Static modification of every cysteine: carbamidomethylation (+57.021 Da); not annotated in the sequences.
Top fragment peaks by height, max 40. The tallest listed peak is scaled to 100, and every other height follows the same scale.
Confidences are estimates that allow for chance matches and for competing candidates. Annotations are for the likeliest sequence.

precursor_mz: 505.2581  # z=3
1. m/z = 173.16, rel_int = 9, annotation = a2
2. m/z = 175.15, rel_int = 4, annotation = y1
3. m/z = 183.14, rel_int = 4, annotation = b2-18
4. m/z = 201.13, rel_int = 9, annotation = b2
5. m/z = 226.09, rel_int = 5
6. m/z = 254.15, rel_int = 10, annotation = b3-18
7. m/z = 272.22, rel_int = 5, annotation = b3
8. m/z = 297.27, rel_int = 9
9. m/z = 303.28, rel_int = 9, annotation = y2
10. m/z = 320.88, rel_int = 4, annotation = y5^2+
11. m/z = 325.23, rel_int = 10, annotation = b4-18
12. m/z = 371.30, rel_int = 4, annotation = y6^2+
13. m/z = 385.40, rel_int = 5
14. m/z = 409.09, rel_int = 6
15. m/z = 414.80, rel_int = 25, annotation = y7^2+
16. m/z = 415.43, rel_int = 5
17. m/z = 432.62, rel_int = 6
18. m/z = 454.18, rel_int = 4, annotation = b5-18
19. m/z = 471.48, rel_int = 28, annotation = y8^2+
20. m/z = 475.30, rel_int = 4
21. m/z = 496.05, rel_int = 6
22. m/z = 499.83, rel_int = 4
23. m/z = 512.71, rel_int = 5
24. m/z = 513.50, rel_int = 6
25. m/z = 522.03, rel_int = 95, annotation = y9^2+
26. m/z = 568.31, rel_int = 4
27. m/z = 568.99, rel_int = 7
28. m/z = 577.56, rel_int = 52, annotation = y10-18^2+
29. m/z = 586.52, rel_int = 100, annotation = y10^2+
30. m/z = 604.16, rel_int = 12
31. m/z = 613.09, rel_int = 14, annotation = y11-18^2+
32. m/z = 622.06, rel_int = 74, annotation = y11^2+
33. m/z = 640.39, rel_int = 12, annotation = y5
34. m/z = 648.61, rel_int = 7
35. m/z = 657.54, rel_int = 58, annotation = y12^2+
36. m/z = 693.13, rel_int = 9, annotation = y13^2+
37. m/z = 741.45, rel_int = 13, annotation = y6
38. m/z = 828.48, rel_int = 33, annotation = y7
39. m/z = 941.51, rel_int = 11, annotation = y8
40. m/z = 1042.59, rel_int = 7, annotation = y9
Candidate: EAAAETLSTHAEKR [99%]
Mods: none
Precursor mass error: -0.5 ppm
Intensity explained: 87%
Neutral mass: 1512.752 Da
Order not fixed by the main ion series: H10-E12

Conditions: The study cultivates the Antarctic nanohaloarchaeon Candidatus Nanohaloarchaeum antarcticus and shows it depends on the haloarchaeal host Halorubrum lacusprofundi. Proteomics of an enrichment co-culture rich in the nanohaloarchaeon assessed its metabolic pathways and the very large SPEARE protein. Protein from one culture was separated by gel electrophoresis into molecular-weight slices, and each slice was analysed. The sample: run type: fraction series; organism: Candidatus Nanohaloarchaeum antarcticus with Halorubrum lacusprofundi (enrichment co-culture); material: cells (whole cell protein extract); extract: SDS-PAGE gel slice, in-gel trypsin digest; fraction: gel slice 95-175 kDa. Peptides were generated by digestion with trypsin. The experiment used Orbitrap Fusion Lumos as its mass spectrometer. The fragment scans are low resolution (about ±0.5 m/z).